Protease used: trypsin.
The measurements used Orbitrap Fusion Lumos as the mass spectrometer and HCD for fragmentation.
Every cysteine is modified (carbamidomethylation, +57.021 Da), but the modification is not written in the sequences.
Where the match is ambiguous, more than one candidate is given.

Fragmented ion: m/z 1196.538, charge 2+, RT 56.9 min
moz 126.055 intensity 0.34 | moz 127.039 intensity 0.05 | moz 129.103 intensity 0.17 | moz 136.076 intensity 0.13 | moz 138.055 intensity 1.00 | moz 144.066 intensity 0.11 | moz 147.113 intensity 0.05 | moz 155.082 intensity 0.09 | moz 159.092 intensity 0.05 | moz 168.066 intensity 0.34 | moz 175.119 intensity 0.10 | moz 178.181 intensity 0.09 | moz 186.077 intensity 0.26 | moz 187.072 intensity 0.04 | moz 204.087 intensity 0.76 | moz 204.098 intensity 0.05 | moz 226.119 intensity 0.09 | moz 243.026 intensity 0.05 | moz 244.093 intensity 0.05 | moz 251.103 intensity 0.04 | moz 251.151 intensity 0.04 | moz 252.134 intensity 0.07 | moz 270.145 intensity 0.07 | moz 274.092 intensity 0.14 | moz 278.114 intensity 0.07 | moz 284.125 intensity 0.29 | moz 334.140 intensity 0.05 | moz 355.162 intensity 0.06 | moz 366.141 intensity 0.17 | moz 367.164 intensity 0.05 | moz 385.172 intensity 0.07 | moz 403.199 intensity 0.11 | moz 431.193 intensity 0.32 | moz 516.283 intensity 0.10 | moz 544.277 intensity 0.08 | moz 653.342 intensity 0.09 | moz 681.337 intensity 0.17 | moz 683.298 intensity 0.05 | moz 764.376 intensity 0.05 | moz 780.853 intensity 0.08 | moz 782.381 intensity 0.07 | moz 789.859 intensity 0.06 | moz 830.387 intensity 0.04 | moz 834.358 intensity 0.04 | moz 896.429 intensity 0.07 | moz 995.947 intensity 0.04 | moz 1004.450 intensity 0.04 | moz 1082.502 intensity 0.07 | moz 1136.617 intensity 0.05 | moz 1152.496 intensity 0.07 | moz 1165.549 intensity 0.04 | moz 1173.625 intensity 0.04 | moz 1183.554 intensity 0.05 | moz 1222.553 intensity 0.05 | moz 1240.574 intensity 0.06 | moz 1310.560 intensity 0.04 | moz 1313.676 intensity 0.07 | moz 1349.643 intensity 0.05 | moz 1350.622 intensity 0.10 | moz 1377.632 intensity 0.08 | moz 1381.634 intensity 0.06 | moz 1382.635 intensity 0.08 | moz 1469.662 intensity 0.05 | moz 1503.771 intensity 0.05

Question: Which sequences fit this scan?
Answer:
1) PGEFIHTNWTGHGGSVSSSSYNA - near certain

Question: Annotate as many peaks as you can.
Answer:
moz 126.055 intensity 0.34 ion unknown | moz 127.039 intensity 0.05 ion unknown | moz 129.103 intensity 0.17 ion unknown | moz 136.076 intensity 0.13 ion Imm-Y | moz 138.055 intensity 1.00 ion unknown | moz 144.066 intensity 0.11 ion unknown | moz 147.113 intensity 0.05 ion unknown | moz 155.082 intensity 0.09 ion b2 | moz 159.092 intensity 0.05 ion Imm-W | moz 168.066 intensity 0.34 ion unknown | moz 175.119 intensity 0.10 ion unknown | moz 178.181 intensity 0.09 ion unknown | moz 186.077 intensity 0.26 ion unknown | moz 187.072 intensity 0.04 ion y2-17 | moz 204.087 intensity 0.76 ion unknown | moz 204.098 intensity 0.05 ion y2 | moz 226.119 intensity 0.09 ion unknown | moz 243.026 intensity 0.05 ion unknown | moz 244.093 intensity 0.05 ion unknown | moz 251.103 intensity 0.04 ion unknown | moz 251.151 intensity 0.04 ion unknown | moz 252.134 intensity 0.07 ion unknown | moz 270.145 intensity 0.07 ion unknown | moz 274.092 intensity 0.14 ion unknown | moz 278.114 intensity 0.07 ion unknown | moz 284.125 intensity 0.29 ion b3 | moz 334.140 intensity 0.05 ion int GEF | moz 355.162 intensity 0.06 ion unknown | moz 366.141 intensity 0.17 ion unknown | moz 367.164 intensity 0.05 ion y3 | moz 385.172 intensity 0.07 ion unknown | moz 403.199 intensity 0.11 ion a4 | moz 431.193 intensity 0.32 ion b4 | moz 516.283 intensity 0.10 ion a5 | moz 544.277 intensity 0.08 ion b5 | moz 653.342 intensity 0.09 ion a6 | moz 681.337 intensity 0.17 ion b6 | moz 683.298 intensity 0.05 ion unknown | moz 764.376 intensity 0.05 ion b7-18 | moz 780.853 intensity 0.08 ion b15-18^2 | moz 782.381 intensity 0.07 ion b7 | moz 789.859 intensity 0.06 ion b15^2 | moz 830.387 intensity 0.04 ion b16-18^2 | moz 834.358 intensity 0.04 ion unknown | moz 896.429 intensity 0.07 ion b8 | moz 995.947 intensity 0.04 ion unknown | moz 1004.450 intensity 0.04 ion b20-18^2 | moz 1082.502 intensity 0.07 ion b9 | moz 1136.617 intensity 0.05 ion unknown | moz 1152.496 intensity 0.07 ion y12 | moz 1165.549 intensity 0.04 ion b10-18 | moz 1173.625 intensity 0.04 ion unknown | moz 1183.554 intensity 0.05 ion b10 | moz 1222.553 intensity 0.05 ion unknown | moz 1240.574 intensity 0.06 ion b11 | moz 1310.560 intensity 0.04 ion y14 | moz 1313.676 intensity 0.07 ion unknown | moz 1349.643 intensity 0.05 ion a12 | moz 1350.622 intensity 0.10 ion unknown | moz 1377.632 intensity 0.08 ion b12 | moz 1381.634 intensity 0.06 ion unknown | moz 1382.635 intensity 0.08 ion unknown | moz 1469.662 intensity 0.05 ion unknown | moz 1503.771 intensity 0.05 ion unknown

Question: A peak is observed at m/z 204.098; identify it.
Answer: The ion y2 accounts for m/z 204.098: the last 2 residues (NA), charge 1+.

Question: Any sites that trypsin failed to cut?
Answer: No.

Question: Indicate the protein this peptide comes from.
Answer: 6-phosphogluconate dehydrogenase, decarboxylating (Pgd, Q9DCD0, Mus musculus), residues 461 to 483.

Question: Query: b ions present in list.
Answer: b2, b3, b4, b5, b6, b7, b8, b9, b10, b11, b12 and b15.